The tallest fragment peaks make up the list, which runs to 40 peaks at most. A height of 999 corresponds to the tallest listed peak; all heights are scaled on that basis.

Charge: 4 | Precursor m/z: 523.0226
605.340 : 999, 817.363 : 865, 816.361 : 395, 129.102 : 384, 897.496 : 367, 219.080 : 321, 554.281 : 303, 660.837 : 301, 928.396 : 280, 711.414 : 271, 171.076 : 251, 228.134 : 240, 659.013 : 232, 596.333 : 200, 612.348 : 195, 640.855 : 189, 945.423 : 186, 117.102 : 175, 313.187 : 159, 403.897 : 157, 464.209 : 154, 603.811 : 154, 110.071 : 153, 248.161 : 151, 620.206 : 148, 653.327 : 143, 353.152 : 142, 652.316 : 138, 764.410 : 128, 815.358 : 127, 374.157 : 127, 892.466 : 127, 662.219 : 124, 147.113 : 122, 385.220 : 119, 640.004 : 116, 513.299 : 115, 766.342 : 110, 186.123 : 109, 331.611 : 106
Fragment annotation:
147.113  y1
248.161  y2
385.220  y3
612.348  y5
711.414  y6
897.496  y7
513.299  y8++
605.340  y10++
403.897  y10+++
640.855  y11++
640.004  y17+++
659.013  y18+++
129.102  y1-H2O
596.333  y10-H2O++
313.187  internal-QIA
110.071  imm. H
Candidates, best first: {"NGGSDHQIAPSKWVNIHTK": "99%"}
Chemical formula: C91H141N29O28
Monoisotopic mass: 2088.0501 Da
Precursor error: +5.4 ppm
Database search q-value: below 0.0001
Source protein: Cellulase (Celly_0304, F0RHN0)
Protein positions: 93-111
Taxon: Cellulophaga lytica
Precursor neutral mass: 2088.061 Da

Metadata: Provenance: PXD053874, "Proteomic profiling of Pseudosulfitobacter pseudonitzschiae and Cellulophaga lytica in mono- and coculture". Species in the dataset: Cellulophaga lytica and Pseudosulfitobacter pseudonitzschiae. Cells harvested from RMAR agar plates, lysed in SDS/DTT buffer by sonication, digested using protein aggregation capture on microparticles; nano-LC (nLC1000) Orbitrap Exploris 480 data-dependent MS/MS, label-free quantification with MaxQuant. Sample conditions: material: cells from agar colonies; medium: RMAR agar (1.2% agar). Peptides were generated by digestion with trypsin. Instrument used: Orbitrap Exploris 480. Fragmentation used: HCD.